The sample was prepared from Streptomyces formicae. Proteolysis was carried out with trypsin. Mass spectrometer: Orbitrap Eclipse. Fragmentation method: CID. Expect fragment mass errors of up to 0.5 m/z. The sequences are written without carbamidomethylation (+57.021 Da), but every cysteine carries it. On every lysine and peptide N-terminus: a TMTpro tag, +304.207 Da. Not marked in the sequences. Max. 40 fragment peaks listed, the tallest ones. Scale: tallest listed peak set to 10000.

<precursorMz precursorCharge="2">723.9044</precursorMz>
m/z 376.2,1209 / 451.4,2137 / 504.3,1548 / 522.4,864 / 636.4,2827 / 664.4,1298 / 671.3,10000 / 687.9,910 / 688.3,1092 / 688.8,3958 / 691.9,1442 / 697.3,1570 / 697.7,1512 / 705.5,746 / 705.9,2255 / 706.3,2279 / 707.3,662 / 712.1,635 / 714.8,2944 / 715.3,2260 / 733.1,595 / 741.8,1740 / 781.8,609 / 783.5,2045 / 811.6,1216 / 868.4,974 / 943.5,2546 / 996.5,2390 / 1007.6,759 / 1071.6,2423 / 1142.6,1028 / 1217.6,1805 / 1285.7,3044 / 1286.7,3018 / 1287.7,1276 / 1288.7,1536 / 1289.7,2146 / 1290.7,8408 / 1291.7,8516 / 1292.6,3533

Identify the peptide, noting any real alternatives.
AQCFGGAK
Certainty: confident, 99%

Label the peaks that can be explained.
  714.8 prec-H2O^2
  636.4 y4 or a3
  943.5 y6
  1071.6 y7
  996.5 b7
  451.4 y1
  783.5 y5
  504.3 b2
  664.4 b3
  811.6 b4
  376.2 b1
  868.4 b5
  522.4 y2

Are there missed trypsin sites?
No, none.

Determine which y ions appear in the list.
y1, y2, y5, y6 and y7.

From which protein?
methylmalonate-semialdehyde dehydrogenase (CoA acylating) (KY5_7614, A0A291QM61), residues 245 to 252.